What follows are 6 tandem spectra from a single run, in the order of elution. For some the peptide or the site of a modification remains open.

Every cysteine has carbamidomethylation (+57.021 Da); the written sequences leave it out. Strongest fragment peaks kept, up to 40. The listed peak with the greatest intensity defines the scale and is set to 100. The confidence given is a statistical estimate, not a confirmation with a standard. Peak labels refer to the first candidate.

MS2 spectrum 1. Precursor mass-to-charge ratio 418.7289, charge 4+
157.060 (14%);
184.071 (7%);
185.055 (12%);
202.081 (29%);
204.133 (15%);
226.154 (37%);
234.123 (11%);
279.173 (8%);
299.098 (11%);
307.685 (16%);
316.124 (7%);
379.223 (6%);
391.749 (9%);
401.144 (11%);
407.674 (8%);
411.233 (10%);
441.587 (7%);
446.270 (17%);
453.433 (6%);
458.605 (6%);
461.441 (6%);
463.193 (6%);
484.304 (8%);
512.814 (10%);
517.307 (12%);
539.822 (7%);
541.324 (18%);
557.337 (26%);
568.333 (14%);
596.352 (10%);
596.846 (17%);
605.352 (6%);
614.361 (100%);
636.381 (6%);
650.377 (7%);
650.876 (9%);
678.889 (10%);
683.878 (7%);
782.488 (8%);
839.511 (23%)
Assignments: 184.07 is b2-H2O; 185.06 is b2-NH3; 202.08 is b2; 204.13 is y2; 226.15 is internal PK; 299.10 is b3-NH3; 307.69 is y5^2+; 316.12 is b3; 411.23 is internal PAK(+114.04); 446.27 is y3; 463.19 is b4; 517.31 is y4; 541.32 is y8^2+; 596.35 is internal QK(+114.04)PK; 596.85 is y9-NH3^2+; 605.35 is y9^2+; 614.36 is y5; 636.38 is internal PKPAK(+114.04); 678.89 is y10^2+; 839.51 is y7
Assignment: SNNFQK(+114.04)PKPAK(+114.04)GK
Confidence: 75%
Next best: SNNFQKPK(+114.04)PAK(+114.04)GK - 10%

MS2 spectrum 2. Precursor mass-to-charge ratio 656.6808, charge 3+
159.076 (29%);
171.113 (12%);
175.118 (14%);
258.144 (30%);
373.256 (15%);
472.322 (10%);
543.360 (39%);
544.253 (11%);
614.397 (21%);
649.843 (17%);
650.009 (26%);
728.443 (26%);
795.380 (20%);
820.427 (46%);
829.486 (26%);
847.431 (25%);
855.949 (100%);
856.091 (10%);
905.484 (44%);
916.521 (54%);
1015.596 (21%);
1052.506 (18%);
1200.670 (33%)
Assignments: 159.08 is b2; 171.11 is internal AV; 175.12 is y1; 258.14 is b3; 373.26 is y3; 472.32 is y4; 543.36 is y5; 614.40 is y6; 728.44 is y7; 820.43 is y16^2+; 829.49 is y8; 847.43 is y17-NH3^2+; 855.95 is y17^2+; 905.48 is y18^2+; 916.52 is y9; 1015.60 is y10; 1052.51 is b11; 1200.67 is y12
Assignment: SAVATNSHGQVSTNAAVVVR
Confidence: 99%
Next best: none found
Formula: C81H138N28O29
Intensity explained: 87%
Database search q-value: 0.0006

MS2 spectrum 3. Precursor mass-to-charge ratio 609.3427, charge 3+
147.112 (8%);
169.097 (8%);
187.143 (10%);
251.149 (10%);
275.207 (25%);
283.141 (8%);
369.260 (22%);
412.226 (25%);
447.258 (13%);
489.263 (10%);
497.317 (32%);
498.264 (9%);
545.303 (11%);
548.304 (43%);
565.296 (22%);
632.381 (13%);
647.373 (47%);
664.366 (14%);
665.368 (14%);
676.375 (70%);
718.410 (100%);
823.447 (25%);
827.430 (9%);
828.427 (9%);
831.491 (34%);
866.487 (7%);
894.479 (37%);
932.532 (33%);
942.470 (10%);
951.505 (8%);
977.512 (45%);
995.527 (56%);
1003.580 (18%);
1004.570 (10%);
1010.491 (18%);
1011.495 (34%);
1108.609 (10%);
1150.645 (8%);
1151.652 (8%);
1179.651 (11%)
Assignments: 147.11 is y1; 251.15 is b2; 489.26 is b9-H2O^2+; 498.26 is b9^2+; 676.38 is b12^2+; 831.49 is y7; 866.49 is a8; 894.48 is b8; 932.53 is y8; 977.51 is b9-H2O; 995.53 is b9
Assignment: HLGLP(+15.99)VFNTVKEAKEK
Confidence: 25%
Next best: none of these - 75%

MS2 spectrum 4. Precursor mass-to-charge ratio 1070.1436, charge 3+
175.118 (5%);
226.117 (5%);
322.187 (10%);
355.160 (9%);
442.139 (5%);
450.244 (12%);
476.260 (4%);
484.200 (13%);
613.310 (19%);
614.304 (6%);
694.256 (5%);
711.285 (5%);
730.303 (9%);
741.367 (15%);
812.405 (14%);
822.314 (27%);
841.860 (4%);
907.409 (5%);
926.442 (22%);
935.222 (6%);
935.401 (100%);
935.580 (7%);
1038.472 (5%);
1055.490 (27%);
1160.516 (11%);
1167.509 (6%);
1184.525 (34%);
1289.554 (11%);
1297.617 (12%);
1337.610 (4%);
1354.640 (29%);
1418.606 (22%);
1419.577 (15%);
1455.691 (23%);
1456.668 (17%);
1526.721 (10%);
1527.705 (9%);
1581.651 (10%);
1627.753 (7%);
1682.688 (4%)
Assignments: 175.12 is y1; 226.12 is internal PQ; 322.19 is y2; 355.16 is internal PQE; 442.14 is b4-H2O; 450.24 is y3; 476.26 is internal PHQI; 484.20 is internal PQEE; 613.31 is y4; 694.26 is b6; 741.37 is y5; 812.41 is y6; 822.31 is b7; 841.86 is b14^2+; 907.41 is a8; 926.44 is y7; 935.40 is b8; 1038.47 is y8-NH3; 1055.49 is y8; 1160.52 is b10; 1167.51 is y9-NH3; 1184.53 is y9; 1289.55 is b11; 1297.62 is y10; 1337.61 is y11-NH3; 1354.64 is y11; 1418.61 is b12; 1455.69 is y12; 1526.72 is y13; 1581.65 is b13; 1627.75 is y14; 1682.69 is b14
Assignment: CN(-17.03)TTPHQIPQEEYTATGLEENAQYQFR
Confidence: 60%
Next best: CNTTPHQ(-17.03)IPQEEYTATGLEENAQYQFR - 10%; none of these - 30%

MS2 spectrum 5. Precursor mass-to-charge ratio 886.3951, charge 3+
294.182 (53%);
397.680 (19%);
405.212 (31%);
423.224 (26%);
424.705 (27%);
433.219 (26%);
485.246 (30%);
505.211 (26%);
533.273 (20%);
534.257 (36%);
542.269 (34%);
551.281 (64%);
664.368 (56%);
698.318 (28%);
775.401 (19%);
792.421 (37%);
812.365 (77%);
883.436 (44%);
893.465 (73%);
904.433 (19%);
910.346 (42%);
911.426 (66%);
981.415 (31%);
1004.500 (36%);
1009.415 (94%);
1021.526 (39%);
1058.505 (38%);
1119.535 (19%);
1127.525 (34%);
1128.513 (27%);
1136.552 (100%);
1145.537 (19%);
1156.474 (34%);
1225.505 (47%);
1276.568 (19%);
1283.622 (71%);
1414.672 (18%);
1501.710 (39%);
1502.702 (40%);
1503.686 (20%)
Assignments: 294.18 is y2; 405.21 is y3-H2O; 423.22 is y3; 485.25 is b5; 505.21 is b10^2+; 533.27 is y4-H2O; 534.26 is y4-NH3; 542.27 is b6; 551.28 is y4; 664.37 is y5; 698.32 is b8-H3PO4; 775.40 is y6-NH3; 792.42 is y6; 812.37 is b9-H3PO4; 893.47 is y7; 910.35 is b9; 911.43 is b10-H3PO4; 981.42 is a10; 1004.50 is y8-NH3; 1009.42 is b10; 1021.53 is y8; 1058.51 is b11-H3PO4; 1119.54 is y9-NH3; 1136.55 is y9; 1145.54 is b12-H3PO4; 1156.47 is b11; 1225.51 is b12-H2O; 1276.57 is b13-H3PO4; 1283.62 is y10; 1414.67 is y11; 1501.71 is y12; 1502.70 is y12 iso1
Assignment: RAGAEGS(+79.97)SNVFSMFDQTQIQEFK
Confidence: 70%
Next best: RAGAEGSS(+79.97)NVFSMFDQTQIQEFK - 30%

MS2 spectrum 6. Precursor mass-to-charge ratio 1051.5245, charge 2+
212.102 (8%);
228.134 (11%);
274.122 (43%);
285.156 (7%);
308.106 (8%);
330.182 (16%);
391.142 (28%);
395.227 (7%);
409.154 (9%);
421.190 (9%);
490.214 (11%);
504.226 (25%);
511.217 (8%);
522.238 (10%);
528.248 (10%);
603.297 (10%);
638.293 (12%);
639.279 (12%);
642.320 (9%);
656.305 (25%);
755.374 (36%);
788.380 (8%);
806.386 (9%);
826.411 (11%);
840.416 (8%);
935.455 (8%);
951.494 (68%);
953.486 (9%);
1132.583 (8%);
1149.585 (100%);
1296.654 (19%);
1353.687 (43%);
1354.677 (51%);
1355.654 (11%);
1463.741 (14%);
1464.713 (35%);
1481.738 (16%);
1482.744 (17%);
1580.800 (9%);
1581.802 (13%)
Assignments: 228.13 is internal VQ; 274.12 is b2; 285.16 is internal VQG; 308.11 is internal CF; 391.14 is internal CFT-H2O; 395.23 is internal PTPV; 409.15 is internal CFT; 421.19 is b3; 504.23 is b4-H2O; 511.22 is y3-NH3; 522.24 is b4; 528.25 is y3; 603.30 is b5-H2O; 638.29 is y4-H2O; 639.28 is y4-NH3; 642.32 is internal PVVQW(+31.99); 656.31 is y4; 755.37 is y5; 788.38 is b7-H2O; 806.39 is b7; 935.46 is b8-H2O; 951.49 is y7; 1132.58 is y9-NH3; 1149.59 is y9; 1296.65 is y10; 1353.69 is y11; 1463.74 is y12-H2O; 1464.71 is y12-NH3; 1481.74 is y12; 1482.74 is y12 iso1; 1580.80 is y13; 1581.80 is y13 iso1
Assignment: LCFTVQGFPTPVVQW(+31.99)YK
Confidence: 90%
Next best: none found
Formula: C100H144N22O26S
Intensity explained: 84%
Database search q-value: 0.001

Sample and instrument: Organism(s): Mus musculus. Sample conditions: material: tibialis anterior muscle (pooled); extract: diGly (K-ε-GG) ubiquitin remnant peptide enrichment. The proteins were cleaved with trypsin. Instrument used: Orbitrap Fusion Lumos. Fragmentation used: HCD.